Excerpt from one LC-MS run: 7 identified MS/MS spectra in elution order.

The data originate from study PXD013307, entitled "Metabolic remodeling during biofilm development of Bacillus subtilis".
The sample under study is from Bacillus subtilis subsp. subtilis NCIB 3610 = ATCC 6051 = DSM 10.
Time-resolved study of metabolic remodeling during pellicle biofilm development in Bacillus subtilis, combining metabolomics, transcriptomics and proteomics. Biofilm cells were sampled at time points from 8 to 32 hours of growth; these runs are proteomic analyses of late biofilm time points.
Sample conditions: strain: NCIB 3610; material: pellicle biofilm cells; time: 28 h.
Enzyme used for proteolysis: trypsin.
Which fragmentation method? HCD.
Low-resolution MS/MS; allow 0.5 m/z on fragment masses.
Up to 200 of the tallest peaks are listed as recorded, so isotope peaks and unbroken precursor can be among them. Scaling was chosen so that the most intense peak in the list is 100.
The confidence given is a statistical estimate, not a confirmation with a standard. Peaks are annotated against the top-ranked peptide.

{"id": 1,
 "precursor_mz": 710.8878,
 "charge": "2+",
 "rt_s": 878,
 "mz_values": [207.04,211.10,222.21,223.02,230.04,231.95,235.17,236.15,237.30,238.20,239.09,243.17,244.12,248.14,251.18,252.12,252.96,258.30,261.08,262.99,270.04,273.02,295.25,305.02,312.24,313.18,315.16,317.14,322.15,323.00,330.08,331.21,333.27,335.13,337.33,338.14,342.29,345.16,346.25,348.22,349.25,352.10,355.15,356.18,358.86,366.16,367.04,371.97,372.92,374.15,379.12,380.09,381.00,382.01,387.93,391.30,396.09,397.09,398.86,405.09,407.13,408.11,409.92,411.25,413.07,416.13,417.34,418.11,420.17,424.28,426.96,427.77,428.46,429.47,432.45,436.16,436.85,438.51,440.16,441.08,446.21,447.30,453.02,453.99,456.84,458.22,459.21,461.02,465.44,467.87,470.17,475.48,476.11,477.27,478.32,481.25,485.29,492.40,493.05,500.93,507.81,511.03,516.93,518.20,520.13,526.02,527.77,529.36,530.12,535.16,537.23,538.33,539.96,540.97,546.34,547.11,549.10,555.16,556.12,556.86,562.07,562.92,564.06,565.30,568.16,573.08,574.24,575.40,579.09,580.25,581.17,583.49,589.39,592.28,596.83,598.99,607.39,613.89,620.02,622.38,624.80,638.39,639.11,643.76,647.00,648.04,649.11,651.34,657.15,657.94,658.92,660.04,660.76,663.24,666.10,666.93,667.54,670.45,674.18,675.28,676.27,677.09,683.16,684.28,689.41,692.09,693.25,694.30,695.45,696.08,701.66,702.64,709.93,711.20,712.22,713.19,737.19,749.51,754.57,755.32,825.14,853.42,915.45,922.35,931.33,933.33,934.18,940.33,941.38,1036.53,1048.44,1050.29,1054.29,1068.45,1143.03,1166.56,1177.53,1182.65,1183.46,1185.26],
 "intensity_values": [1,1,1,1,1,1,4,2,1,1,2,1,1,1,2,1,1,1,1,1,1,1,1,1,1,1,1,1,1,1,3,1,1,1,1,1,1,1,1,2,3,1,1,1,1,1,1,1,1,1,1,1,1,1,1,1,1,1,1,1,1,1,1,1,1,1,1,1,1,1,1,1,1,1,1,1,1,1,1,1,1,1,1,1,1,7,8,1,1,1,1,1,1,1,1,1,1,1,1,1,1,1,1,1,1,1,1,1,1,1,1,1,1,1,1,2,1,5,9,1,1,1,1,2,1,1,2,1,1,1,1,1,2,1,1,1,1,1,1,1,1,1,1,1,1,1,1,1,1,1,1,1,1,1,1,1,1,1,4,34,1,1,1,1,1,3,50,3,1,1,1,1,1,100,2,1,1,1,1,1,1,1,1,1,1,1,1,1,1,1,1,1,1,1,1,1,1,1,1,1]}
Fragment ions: 754.57: y_6, 1182.65: y_10, 239.09: b_2, 1183.46: y_10 13C
Possible sequences: {"THNQSVPKREPK": 0.90}
Theoretical neutral mass: 1419.7583 Da
Stretches of unproven order: T1-H2, N3-V6, P7-K12

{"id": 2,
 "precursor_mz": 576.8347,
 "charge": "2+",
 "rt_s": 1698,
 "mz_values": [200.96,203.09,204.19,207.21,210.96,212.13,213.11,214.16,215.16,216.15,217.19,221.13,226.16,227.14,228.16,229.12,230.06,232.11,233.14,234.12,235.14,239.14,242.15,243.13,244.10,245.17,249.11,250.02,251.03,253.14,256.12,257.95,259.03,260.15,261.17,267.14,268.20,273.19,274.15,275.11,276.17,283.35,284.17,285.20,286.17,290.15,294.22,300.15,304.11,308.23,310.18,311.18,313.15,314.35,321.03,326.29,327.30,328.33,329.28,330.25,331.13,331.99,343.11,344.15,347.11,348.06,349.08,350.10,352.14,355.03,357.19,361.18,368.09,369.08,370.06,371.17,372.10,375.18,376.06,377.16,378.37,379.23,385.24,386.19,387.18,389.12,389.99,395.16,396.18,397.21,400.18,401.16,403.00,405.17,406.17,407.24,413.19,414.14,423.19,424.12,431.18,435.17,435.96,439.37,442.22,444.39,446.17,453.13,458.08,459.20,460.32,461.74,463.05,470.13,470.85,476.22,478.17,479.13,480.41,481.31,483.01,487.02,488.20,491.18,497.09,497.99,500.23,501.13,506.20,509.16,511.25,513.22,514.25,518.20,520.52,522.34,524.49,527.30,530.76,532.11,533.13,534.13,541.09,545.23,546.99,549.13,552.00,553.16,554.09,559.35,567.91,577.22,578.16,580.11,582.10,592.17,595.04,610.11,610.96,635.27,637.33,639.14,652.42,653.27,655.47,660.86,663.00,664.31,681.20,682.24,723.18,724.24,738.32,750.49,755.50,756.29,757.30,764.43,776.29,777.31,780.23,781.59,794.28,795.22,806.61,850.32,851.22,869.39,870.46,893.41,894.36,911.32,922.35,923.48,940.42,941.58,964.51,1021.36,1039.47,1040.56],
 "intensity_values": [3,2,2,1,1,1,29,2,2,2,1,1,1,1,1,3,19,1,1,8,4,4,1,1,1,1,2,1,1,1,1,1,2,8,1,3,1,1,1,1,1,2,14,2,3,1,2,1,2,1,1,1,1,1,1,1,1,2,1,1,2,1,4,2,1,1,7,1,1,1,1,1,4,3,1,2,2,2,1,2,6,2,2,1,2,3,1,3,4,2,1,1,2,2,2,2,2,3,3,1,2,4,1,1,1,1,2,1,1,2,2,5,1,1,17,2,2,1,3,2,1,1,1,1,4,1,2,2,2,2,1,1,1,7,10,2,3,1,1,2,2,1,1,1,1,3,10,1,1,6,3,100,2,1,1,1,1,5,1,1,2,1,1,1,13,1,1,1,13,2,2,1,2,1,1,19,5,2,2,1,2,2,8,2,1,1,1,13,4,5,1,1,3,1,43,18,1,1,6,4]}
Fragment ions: 260.15: y_2, 518.20: y_4, 756.29: y_6, 869.39: y_7, 435.17: y_7²⁺, 940.42: y_8, 470.85: y_8²⁺, 1039.47: y_9, 520.52: y_9²⁺, 213.11: b_2, 284.17: b_3, 764.43: b_7, 893.41: b_8, 738.32: y_6-H2O, 461.74: y_8-H2O²⁺, 256.12: a_3, 757.30: y_6 13C, 870.46: y_7 13C, 894.36: b_8 13C, 941.58: y_8 13C, 1040.56: y_9 13C
Possible sequences: {"IVALTHEELK": 0.99}
Theoretical neutral mass: 1151.6550 Da
Stretches of unproven order: T5-H6, L9-K10

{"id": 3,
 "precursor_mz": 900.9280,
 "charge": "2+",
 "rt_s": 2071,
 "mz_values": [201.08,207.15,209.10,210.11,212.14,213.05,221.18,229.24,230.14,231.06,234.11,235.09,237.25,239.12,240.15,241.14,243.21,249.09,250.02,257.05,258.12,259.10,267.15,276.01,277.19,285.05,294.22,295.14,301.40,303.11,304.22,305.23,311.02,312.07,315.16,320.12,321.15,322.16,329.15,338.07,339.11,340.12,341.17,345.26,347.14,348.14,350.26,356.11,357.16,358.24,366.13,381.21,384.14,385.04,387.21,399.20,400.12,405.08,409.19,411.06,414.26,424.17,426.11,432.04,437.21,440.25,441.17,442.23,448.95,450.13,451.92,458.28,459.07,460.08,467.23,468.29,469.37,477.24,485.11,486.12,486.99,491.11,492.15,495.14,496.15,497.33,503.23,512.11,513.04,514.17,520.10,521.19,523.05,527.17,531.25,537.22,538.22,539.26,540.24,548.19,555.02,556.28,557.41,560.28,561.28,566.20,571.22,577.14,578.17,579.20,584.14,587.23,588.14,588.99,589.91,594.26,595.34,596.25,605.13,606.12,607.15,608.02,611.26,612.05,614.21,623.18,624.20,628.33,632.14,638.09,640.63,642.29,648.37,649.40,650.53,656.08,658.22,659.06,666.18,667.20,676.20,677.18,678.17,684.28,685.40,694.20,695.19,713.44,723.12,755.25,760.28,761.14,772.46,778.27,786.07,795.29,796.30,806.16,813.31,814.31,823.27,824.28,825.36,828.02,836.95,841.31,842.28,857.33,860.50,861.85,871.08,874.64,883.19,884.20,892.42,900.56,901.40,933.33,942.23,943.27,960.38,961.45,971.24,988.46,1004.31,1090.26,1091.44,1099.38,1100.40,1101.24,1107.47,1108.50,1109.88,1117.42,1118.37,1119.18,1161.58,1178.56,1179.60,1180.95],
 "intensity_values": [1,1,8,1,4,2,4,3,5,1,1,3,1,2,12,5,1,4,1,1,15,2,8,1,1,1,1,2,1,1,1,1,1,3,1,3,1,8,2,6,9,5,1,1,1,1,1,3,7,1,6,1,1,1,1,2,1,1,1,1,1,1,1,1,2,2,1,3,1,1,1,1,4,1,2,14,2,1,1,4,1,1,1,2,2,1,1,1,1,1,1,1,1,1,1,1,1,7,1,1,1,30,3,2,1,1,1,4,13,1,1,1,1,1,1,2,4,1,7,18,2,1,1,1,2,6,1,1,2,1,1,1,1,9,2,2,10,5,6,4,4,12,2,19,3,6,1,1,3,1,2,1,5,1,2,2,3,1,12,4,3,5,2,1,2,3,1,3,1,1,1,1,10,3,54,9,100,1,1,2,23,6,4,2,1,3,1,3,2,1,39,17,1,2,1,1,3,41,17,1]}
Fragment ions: 322.16: y_2, 556.28: y_4, 684.28: y_5, 813.31: y_6, 960.38: y_7, 1107.47: y_8, 1178.56: y_9, 658.22: y_10²⁺, 772.46: y_12²⁺, 258.12: b_2, 357.16: b_3, 486.12: b_4, 623.18: b_5, 694.20: b_6, 841.31: b_7, 988.46: b_8, 1117.42: b_9, 442.23: y_3-NH3, 539.26: y_4-NH3, 796.30: y_6-NH3, 649.40: y_10-H2O²⁺, 240.15: b_2-H2O, 339.11: b_3-H2O, 468.29: b_4-H2O, 605.13: b_5-H2O, 606.12: b_5-NH3, 676.20: b_6-H2O, 677.18: b_6-NH3, 824.28: b_7-NH3, 230.14: a_2, 329.15: a_3, 595.34: a_5, 358.24: b_3 13C, 469.37: b_4-H2O 13C, 486.99: b_4 13C, 540.24: y_4-NH3 13C, 557.41: y_4 13C, 607.15: b_5-NH3 13C, 624.20: b_5 13C, 678.17: b_6-NH3 13C, 685.40: y_5 13C, 695.19: b_6 13C, 814.31: y_6 13C, 825.36: b_7-NH3 13C, 842.28: b_7 13C, 961.45: y_7 13C, 1108.50: y_8 13C, 1118.37: b_9 13C, 1179.60: y_9 13C
Possible sequences: {"QEVEHAFFEQPHFR": 0.99}
Theoretical neutral mass: 1799.8380 Da
Stretches of unproven order: Q1-E2, P11-H12, F13-R14

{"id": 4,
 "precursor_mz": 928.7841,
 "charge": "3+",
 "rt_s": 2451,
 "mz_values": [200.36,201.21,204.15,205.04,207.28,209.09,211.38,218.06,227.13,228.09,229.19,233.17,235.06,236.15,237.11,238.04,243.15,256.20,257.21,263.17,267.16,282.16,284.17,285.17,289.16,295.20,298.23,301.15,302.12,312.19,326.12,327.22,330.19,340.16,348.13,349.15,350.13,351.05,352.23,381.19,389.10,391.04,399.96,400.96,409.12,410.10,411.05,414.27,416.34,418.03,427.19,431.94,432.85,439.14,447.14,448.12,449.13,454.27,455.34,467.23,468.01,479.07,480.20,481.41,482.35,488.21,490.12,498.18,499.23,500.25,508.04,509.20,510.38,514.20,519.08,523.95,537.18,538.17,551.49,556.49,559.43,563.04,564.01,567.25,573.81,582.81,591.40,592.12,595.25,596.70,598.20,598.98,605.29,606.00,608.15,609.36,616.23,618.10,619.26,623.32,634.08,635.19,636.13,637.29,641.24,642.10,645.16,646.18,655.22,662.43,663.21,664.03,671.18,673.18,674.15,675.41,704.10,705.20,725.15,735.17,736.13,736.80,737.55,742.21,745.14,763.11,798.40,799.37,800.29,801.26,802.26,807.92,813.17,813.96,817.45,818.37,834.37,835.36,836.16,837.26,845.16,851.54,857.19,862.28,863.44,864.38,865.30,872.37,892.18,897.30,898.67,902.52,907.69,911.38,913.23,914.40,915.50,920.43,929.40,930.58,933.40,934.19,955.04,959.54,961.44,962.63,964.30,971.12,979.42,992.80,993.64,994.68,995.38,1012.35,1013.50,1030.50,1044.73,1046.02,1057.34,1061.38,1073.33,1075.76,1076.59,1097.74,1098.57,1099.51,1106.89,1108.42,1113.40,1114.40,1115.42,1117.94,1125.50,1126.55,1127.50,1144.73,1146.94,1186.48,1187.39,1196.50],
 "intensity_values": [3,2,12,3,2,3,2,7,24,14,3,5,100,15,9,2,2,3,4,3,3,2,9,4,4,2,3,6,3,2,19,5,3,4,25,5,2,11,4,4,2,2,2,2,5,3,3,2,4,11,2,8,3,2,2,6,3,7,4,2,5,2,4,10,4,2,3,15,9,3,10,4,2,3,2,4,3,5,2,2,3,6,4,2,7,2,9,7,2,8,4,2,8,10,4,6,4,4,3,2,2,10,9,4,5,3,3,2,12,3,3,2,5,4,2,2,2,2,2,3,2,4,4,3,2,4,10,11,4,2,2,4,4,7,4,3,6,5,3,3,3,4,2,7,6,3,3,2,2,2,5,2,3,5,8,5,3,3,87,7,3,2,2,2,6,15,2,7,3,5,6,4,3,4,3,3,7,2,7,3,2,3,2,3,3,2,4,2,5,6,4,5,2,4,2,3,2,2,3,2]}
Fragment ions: 204.15: y_2, 351.05: y_3, 498.18: y_4, 635.19: y_5, 798.40: y_6, 235.06: b_2, 348.13: b_3, 655.22: b_6-H2O or b_12²⁺
Possible sequences: {"SM(ox)LPEVKPSSHVYAETVDYHFFGK": 0.99}
Theoretical neutral mass: 2783.3265 Da
Stretches of unproven order: S1-M2, P4-D18, G23-K24

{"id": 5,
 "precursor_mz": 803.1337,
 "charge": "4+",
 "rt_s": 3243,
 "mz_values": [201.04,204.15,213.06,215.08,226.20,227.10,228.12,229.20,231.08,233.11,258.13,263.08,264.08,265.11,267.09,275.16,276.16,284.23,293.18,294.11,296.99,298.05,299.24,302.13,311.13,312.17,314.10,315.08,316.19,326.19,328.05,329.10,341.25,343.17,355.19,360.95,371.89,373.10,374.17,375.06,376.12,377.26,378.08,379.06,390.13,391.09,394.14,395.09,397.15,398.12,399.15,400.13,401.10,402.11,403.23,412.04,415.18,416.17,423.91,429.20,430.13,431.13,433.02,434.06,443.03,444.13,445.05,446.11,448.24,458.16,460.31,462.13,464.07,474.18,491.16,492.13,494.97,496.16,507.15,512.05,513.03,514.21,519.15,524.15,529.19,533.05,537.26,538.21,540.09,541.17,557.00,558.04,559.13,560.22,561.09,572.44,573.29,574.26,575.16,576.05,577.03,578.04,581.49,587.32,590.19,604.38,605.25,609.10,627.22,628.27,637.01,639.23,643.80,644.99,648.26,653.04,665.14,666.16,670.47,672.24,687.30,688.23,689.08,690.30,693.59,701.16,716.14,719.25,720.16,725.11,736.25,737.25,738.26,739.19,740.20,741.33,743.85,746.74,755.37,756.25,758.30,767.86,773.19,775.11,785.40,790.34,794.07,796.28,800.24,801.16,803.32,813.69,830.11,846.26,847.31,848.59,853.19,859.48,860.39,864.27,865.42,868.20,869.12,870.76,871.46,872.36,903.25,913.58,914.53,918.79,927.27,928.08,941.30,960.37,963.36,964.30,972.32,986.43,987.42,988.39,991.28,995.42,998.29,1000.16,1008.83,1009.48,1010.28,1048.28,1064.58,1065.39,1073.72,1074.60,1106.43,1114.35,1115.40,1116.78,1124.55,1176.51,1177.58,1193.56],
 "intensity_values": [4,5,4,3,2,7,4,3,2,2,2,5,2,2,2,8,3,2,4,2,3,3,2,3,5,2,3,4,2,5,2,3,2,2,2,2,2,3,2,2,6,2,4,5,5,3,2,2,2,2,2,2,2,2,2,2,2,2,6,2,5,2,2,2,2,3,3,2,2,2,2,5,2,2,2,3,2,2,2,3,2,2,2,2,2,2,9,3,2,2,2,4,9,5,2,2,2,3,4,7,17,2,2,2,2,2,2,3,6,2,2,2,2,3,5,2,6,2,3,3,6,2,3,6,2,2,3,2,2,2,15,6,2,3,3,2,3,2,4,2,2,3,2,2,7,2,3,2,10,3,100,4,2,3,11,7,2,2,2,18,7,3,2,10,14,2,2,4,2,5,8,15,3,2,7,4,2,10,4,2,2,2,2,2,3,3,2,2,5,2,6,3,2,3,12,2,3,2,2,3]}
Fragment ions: 275.16: y_3, 390.13: y_4, 537.26: y_5, 665.14: y_6, 736.25: y_7, 864.27: y_8, 963.36: y_9, 430.13: b_3, 559.13: b_4, 687.30: b_5, 800.24: b_6, 986.43: b_7, 1114.35: b_8, 870.76: b_14²⁺, 927.27: b_15²⁺, 1008.83: b_16²⁺, 1073.72: b_17²⁺, 412.04: b_3-H2O, 402.11: a_3, 1115.40: b_18-NH3²⁺ or b_18-H2O²⁺, 431.13: b_3 13C, 538.21: y_5 13C, 666.16: y_6 13C, 688.23: b_5 13C, 737.25: y_7 13C, 801.16: b_6 13C, 865.42: y_8 13C, 964.30: y_9 13C, 987.42: b_7 13C
Possible sequences: {"YEHEQIWKPEVADDLYETVQAQFDAGK": 0.99}
Theoretical neutral mass: 3208.4989 Da
Stretches of unproven order: Y1-H3, P9-D14, A25-K27

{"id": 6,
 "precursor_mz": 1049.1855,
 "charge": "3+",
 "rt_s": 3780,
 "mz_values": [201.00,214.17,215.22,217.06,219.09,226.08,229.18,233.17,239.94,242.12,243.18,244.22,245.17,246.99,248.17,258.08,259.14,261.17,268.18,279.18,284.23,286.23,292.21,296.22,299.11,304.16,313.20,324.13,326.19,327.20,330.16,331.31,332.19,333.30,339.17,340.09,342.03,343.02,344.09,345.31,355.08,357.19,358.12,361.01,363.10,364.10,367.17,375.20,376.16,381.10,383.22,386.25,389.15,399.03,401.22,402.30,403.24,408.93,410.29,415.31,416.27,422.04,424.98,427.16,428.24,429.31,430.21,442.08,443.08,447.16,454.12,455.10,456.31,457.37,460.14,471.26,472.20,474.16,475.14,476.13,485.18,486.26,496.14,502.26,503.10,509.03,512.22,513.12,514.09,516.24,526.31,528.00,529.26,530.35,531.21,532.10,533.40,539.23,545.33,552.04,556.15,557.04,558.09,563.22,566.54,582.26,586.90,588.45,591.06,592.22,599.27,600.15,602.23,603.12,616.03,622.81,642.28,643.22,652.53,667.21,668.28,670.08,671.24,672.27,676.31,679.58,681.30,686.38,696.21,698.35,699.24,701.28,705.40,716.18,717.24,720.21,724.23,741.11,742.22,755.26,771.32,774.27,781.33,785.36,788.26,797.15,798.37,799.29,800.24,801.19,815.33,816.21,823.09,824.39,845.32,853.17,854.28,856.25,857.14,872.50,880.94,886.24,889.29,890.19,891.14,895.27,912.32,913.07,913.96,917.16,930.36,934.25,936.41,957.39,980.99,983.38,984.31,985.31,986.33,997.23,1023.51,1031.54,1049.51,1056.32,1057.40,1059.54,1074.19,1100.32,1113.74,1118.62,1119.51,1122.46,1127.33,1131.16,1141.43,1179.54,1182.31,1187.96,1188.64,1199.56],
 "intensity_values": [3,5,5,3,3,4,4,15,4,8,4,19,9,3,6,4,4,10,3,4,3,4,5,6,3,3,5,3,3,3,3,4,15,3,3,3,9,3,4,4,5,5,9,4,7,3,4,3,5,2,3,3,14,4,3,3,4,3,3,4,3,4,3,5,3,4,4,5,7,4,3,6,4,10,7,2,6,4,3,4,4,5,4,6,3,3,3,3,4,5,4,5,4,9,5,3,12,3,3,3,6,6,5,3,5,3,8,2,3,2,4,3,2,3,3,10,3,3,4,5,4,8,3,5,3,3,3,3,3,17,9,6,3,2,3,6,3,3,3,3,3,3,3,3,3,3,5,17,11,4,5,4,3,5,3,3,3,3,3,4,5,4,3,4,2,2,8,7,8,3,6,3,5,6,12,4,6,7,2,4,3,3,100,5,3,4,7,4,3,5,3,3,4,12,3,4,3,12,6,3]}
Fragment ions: 248.17: y_2, 363.10: y_3, 533.40: y_5, 985.31: y_8, 219.09: b_2, 332.19: b_3, 460.14: b_4, 701.28: b_7, 815.33: b_8, 912.32: b_9, 1059.54: b_10, 853.17: b_16²⁺, 986.33: y_8 13C
Possible sequences: {"M(ox)AIQAGLNPFLAYQLGSLNAAEC(cam)YGLDTK": 0.99}
Theoretical neutral mass: 3144.5260 Da
Stretches of unproven order: M1-A2, A5-L7, L11-G16, S17-A21, E22-Y24, G25-L26, T28-K29

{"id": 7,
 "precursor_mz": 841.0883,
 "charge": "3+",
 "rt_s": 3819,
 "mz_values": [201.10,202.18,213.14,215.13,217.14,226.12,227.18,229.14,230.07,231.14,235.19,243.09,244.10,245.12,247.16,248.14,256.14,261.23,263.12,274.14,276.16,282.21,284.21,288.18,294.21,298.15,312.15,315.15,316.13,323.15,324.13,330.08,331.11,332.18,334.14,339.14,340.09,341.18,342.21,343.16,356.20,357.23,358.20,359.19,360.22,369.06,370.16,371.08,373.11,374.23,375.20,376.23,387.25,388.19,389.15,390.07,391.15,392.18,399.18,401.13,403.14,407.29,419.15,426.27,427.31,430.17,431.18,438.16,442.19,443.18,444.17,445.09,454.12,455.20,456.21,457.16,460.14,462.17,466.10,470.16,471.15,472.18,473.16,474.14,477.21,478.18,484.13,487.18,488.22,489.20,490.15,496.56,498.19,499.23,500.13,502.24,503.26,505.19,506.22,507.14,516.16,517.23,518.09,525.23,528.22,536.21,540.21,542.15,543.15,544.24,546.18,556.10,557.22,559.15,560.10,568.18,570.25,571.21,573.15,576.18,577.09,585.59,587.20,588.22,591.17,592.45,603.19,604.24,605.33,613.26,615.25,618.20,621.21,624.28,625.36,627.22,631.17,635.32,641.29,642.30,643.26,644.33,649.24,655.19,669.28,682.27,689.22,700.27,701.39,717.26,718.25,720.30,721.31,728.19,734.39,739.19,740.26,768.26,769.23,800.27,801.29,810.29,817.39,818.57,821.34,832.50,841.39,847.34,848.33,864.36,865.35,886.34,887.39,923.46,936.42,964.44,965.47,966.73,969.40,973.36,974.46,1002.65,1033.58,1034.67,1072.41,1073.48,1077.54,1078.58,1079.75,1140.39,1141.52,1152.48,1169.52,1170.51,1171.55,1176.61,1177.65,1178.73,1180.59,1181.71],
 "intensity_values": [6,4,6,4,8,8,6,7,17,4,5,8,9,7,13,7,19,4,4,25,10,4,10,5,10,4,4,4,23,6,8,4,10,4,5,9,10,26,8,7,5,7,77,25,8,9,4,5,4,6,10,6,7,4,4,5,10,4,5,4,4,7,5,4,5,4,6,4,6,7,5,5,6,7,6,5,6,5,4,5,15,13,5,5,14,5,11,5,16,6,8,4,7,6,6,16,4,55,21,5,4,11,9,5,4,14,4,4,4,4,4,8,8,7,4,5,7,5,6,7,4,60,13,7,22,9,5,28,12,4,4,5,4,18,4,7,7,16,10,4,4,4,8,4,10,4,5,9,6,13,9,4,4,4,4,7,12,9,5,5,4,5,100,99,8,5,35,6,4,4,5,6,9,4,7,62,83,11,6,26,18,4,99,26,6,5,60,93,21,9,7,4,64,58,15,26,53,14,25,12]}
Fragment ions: 477.21: y_4, 624.28: y_5, 886.34: y_7, 973.36: y_8, 1072.41: y_9, 1169.52: y_10, 243.09: b_2, 357.23: b_3, 810.29: b_7, 923.46: b_8, 339.14: b_3-H2O, 340.09: b_3-NH3, 585.59: y_10²⁺ or b_5, 1140.39: b_10 or y_20²⁺, 478.18: y_4 13C, 625.36: y_5 13C, 974.46: y_8 13C, 1073.48: y_9 13C, 1170.51: y_10 13C
Possible sequences: {"LENDLPQLC(cam)GLVPVSFDFSTNR": 0.90}
Theoretical neutral mass: 2520.2319 Da
Stretches of unproven order: L1-E2, D4-Q7, C9-V12, F16-D17, S19-R22